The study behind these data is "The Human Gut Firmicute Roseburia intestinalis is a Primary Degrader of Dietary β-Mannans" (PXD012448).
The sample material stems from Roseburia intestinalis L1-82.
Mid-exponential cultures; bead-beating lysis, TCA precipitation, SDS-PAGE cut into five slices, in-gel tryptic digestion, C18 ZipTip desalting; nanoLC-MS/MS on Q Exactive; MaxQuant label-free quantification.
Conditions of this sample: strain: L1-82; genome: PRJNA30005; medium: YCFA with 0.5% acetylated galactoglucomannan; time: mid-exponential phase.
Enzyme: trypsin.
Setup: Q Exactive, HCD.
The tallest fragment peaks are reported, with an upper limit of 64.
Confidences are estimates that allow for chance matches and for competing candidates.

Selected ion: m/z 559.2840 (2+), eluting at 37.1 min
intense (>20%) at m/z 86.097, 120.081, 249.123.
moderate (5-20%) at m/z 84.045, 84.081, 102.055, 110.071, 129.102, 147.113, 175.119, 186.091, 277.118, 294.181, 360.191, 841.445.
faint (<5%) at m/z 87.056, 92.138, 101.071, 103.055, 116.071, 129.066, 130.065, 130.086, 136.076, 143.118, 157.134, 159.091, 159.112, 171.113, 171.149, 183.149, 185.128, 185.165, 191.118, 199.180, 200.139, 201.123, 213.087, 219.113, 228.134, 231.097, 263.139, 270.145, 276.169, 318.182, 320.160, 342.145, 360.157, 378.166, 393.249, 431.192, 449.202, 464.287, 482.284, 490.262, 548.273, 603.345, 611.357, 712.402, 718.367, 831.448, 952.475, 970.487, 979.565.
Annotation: 147.113 y1, 294.181 y2, 393.249 y3, 464.287 y4, 611.357 y5, 712.402 y6, 841.445 y7, 970.487 y8, 277.118 b2, 129.102 y1-H2O, 130.086 y1-NH3, 276.169 y2-H2O, 952.475 y8-H2O, 249.123 a2, 378.166 a3, 143.118 internal-AV-CO, 171.113 internal-AV, 191.118 internal-FA-CO, 213.087 internal-ET-H2O, 219.113 internal-FA, 231.097 internal-ET, 318.182 internal-FAV, 320.160 internal-TFA, 449.202 internal-ETFA, 84.045 imm(E-H2O), 84.081 imm(K-NH3), 102.055 imm(E), 120.081 imm(F)
Possible sequences:
1. FEETFAVFK [almost certain, 99%]
PTMs: none; Chemical formula: C55H76N10O15; Theoretical neutral mass: 1116.5492 Da; Error: +3.8 ppm; Explained intensity: 66%; Backbone bonds with an ion: 8 of 8; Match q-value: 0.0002; Order not fixed by the main ion series: none